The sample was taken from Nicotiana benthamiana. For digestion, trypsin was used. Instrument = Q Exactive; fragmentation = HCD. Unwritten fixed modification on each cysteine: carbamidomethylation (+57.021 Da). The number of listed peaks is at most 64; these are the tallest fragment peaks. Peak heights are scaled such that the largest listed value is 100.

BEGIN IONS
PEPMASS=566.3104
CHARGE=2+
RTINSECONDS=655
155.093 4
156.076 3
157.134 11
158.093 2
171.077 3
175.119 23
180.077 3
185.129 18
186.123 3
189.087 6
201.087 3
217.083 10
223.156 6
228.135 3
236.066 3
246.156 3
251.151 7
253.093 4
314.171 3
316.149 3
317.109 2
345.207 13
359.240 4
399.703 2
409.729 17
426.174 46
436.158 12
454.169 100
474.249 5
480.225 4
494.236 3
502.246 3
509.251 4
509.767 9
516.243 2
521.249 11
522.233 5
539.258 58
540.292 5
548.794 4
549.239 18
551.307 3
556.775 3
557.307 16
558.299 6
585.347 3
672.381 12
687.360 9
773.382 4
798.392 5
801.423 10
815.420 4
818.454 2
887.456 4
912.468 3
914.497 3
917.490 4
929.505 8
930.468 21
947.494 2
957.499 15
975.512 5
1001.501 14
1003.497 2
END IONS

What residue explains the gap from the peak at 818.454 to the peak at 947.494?
The step is 129.040; glutamine (Q) with deamidation has residue mass 129.043 and matches it.

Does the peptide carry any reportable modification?
Yes. Present: deamidation on Q3.

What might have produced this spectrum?
LAQ(deam)ESSRLAR
Estimated confidence: 0.99

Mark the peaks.
175.119 -> y1; 246.156 -> y2; 359.240 -> y3; 345.207 -> y6++; 818.454 -> y7; 409.729 -> y7++; 947.494 -> y8; 474.249 -> y8++; 509.767 -> y9++; 185.129 -> b2; 314.171 -> b3; 773.382 -> b7; 957.499 -> b9; 158.093 -> y1-NH3; 585.347 -> y5-NH3; 672.381 -> y6-NH3; 801.423 -> y7-NH3; 930.468 -> y8-NH3; 1001.501 -> y9-NH3; 157.134 -> a2; 929.505 -> a9; 557.307 -> prec-H2O++

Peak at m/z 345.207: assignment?
The signal at m/z 345.207 corresponds to y6++, namely the last 6 residues (SSRLAR), charge 2+.